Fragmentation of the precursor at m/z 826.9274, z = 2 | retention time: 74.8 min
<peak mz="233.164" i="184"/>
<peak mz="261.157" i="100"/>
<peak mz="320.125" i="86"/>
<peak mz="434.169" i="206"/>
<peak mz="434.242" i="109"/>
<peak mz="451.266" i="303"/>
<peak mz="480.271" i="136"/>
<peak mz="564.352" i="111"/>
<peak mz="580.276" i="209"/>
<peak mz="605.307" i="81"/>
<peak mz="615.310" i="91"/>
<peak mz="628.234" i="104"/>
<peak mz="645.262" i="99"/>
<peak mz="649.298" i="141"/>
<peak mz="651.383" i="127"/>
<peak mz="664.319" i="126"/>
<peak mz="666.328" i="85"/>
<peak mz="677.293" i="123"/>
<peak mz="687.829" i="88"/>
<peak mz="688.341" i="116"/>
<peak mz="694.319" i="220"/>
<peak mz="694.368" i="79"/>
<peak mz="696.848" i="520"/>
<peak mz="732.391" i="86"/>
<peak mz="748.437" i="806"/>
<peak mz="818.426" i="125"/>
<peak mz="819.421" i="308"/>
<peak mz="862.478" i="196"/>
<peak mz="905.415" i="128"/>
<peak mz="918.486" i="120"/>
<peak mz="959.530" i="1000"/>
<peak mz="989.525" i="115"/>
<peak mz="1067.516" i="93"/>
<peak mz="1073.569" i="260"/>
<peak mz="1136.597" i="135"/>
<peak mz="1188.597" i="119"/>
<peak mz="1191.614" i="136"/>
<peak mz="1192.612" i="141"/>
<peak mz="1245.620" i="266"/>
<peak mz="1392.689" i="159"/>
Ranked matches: {"FIFGDNPNPSILYR": "confident"}
Modifications: none; Precursor error: +2.7 ppm; Bonds covered: 10 of 13
Assigned peaks: {"y8": 959.530, "y6": 748.437, "y12++": 696.848, "y3": 451.266, "y11": 1245.620, "y9": 1073.569, "b6": 694.319, "b5": 580.276, "internal FGDN": 434.169, "y7": 862.478, "a2": 233.164, "y12": 1392.689, "y8++": 480.271, "b8": 905.415, "y5": 651.383, "b6-NH3": 677.293, "y10": 1188.597, "y12-NH3++": 688.341, "y4": 564.352, "y3-NH3": 434.242, "b2": 261.157, "internal FGD": 320.125, "a6": 666.328}
Apparently also in the isolation window: MTLEGQASNIGATAFAVSNIETQK (3+), giving y6 732.391, y7 819.421, y8 918.486, y9 989.525, y10 1136.597

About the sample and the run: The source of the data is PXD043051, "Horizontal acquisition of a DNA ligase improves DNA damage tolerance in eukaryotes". The sample is from Adineta vaga. Experimental condition: material: whole animal soluble protein extract. Enzymatic digestion was performed using trypsin. For these measurements the instrument was timsTOF Pro.